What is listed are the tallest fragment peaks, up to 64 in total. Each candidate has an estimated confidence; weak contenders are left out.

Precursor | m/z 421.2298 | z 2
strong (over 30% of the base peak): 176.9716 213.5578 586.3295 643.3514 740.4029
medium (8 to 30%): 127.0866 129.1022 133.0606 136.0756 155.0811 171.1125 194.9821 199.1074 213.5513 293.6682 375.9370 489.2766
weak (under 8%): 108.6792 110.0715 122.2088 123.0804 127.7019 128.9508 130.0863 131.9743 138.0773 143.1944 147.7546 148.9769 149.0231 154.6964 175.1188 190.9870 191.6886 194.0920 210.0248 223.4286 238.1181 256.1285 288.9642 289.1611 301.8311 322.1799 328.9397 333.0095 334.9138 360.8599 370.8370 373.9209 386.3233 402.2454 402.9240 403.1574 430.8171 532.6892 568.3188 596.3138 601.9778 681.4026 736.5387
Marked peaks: y1 (175.1188), y2 (289.1611), y3 (402.2454), y4 (489.2766), y5 (586.3295), y5++ (293.6682), y6 (643.3514), y6++ (322.1799), y7 (740.4029), b2 (199.1074), b3 (256.1285), y5-H2O (568.3188), b3-H2O (238.1181), a2 (171.1125), PG-CO internal (127.0866), PG internal (155.0811)
Peptide candidates:
#1 TPGPSLNR, 0.99
Modified residues: none
Elemental formula: C35H60N12O12
Precursor error: -0.4 ppm
Explained intensity: 54%
Bonds covered: 7 of 7
Protein: Sll1873 protein (sll1873, P74135)
Neutral mass: 840.445 Da
Stretches of unproven order: none

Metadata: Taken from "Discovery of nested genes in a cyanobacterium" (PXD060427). Organism: Synechocystis sp. PCC 6803. Experimental condition: strain: PCC 6803 wild type; material: cells; genotype: wild type carrying rhamnose-inducible FLAG-tagged protein plasmid; medium: CD medium, high-density cultivation; time: 24 h after rhamnose induction; extract: anti-FLAG co-immunoprecipitation eluate. Digestion: trypsin. Instrument of acquisition: Q Exactive HF. Where isotope peaks gave a fragment's charge, it was converted to its singly charged m/z.